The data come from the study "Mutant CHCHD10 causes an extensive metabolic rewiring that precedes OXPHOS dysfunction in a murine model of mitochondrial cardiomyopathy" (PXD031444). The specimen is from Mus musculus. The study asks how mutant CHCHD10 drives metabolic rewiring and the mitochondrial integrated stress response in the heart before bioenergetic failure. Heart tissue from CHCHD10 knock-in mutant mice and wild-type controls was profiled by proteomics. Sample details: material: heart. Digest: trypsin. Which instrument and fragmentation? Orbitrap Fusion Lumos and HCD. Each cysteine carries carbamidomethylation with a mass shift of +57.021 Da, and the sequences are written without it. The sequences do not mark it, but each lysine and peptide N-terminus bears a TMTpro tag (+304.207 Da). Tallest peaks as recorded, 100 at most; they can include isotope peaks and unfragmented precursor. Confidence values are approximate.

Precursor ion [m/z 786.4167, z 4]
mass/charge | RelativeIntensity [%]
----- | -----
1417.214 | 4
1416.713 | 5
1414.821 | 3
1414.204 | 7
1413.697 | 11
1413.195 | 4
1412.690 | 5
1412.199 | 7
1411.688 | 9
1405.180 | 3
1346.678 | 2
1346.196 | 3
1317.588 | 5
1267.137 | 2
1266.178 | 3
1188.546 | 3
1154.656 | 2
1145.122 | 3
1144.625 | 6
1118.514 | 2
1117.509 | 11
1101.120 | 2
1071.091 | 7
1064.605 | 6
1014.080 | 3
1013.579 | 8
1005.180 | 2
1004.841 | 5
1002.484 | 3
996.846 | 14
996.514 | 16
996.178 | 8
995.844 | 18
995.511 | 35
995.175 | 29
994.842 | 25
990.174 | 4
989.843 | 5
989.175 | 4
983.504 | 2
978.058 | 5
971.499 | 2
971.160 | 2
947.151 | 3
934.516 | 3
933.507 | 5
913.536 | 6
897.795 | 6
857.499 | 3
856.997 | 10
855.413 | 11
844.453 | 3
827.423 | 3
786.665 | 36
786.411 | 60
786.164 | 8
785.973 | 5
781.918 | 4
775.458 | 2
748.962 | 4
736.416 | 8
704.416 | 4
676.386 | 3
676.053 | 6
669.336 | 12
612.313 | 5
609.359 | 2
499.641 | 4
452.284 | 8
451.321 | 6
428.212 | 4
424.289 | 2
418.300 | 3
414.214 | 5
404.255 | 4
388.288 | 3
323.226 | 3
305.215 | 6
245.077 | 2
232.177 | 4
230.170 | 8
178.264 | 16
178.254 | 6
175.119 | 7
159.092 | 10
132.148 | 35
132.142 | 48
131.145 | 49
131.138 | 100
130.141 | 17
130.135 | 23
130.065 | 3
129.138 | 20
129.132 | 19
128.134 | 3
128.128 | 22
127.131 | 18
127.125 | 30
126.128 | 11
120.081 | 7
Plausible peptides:
- FCGWFDAELSEKGAEEAKR: confident
Modified residues: only the fixed ones
Chemical formula: C122[13C]21H219N29[15N]6O41S
Theoretical neutral mass: 3141.6375 Da
Error: +0.1 ppm
Bonds covered: 13 of 18
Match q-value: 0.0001
Order not fixed by the main ion series: S10-E11, G13-E15, E16-K18
Ion assignments: immonium F 120.081, tag reporter 126.128, tag reporter 127.125, tag reporter 127.131, tag reporter 128.128, tag reporter 128.134, tag reporter 129.132, tag reporter 129.138, tag reporter 130.135, tag reporter 130.141, tag reporter 131.138, tag reporter 131.145, tag reporter 132.142, tag reporter 132.148, immonium W 159.092, y_1 175.119, cleaved tag 305.215, y_4^2+ 404.255, a_1 424.289, b_1 452.284, y_8^3+ 499.641, y_11^3+ 609.359, b_2 612.313, b_3 669.336, y_13^3+ 676.053, y_13^3+ 13C 676.386, y_8^2+ 748.962, parent-H2O^4+ 781.918, a_4 827.423, y_17^3+ 844.453, b_4 855.413, y_10^2+ 856.997, y_10^2+ 13C 857.499, y_18^3+ 897.795, y_11^2+ 913.536, y_12^2+ 978.058, b_5 1002.484, y_13^2+ 1013.579, y_13^2+ 13C 1014.080, y_7 1064.605, y_14^2+ 1071.091, b_6 1117.509, b_6 13C 1118.514, y_15^2+ 1144.625, y_15^2+ 13C 1145.122, b_7 1188.546, y_17^2+ 1266.178, b_8 1317.588, y_18^2+ 1346.196